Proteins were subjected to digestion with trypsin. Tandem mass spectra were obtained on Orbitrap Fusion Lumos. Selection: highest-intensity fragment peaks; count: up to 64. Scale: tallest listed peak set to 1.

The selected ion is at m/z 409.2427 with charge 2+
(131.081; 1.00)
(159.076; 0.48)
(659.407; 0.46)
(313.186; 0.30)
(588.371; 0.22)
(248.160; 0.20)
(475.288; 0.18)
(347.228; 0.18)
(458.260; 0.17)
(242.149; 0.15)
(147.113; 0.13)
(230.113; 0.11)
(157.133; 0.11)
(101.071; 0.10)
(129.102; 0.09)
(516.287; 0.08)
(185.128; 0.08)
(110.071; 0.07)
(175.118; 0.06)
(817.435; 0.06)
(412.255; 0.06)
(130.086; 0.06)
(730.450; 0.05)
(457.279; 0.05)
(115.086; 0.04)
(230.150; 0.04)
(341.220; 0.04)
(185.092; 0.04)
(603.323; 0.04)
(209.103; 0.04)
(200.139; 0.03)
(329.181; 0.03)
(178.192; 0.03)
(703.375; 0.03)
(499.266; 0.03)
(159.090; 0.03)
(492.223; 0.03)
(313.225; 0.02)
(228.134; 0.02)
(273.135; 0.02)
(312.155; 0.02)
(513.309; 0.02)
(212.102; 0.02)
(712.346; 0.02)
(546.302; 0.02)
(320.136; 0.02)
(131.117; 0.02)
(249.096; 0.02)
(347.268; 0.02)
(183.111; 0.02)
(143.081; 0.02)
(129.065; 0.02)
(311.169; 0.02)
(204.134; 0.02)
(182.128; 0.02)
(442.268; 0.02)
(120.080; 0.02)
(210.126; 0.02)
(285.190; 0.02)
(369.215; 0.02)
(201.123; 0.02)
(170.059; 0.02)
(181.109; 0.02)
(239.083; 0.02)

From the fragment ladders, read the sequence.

The precursor's neutral mass is 816.471 Da, given m/z 409.2427 and charge 2+.

In the y series, reading runs from the C-terminus and begins at water plus a proton (19.018):
y1 147.113: +128.095 = K
y2 248.160: +101.047 = T
y3 347.228: +99.068 = V
y4 475.288: +128.060 = Q
y5 588.371: +113.083 = L/I
y6 659.407: +71.036 = A
y7 730.450: +71.043 = A
Final y -> MH+: 87.03 = S

b ions in order from the N-terminus, measured from a proton (1.007):
b2 159.076: +158.069 = a gap that fits A + S, or G + T (order open)
b3 230.113: +71.037 = A

Match: SAALQVTK, calculated mass 816.471 Da. The mass differences alone cannot distinguish L from I.

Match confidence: 0.99
Annotated peaks: y(1) (147.11), y(2) (248.16), y(3) (347.23), y(4) (475.29), y(5) (588.37), y(6) (659.41), y(7) (730.45), b(2) (159.08), b(3) (230.11), y(1)-H2O (129.10), y(1)-NH3 (130.09), y(2)-H2O (230.15), y(4)-H2O (457.28), y(4)-NH3 (458.26), b(3)-H2O (212.10), a(2) (131.08), internal AA-CO (115.09), internal AA (143.08), internal AL-CO (157.13), internal VT-H2O (183.11), internal AL (185.13), internal QV-CO (200.14), internal VT (201.12), internal QV (228.13), internal LQ (242.15), internal QVT-H2O (311.17), internal ALQ (313.19), internal QVT (329.18), internal LQV (341.22), internal ALQV (412.26), internal LQVT (442.27), Imm-Q (101.07)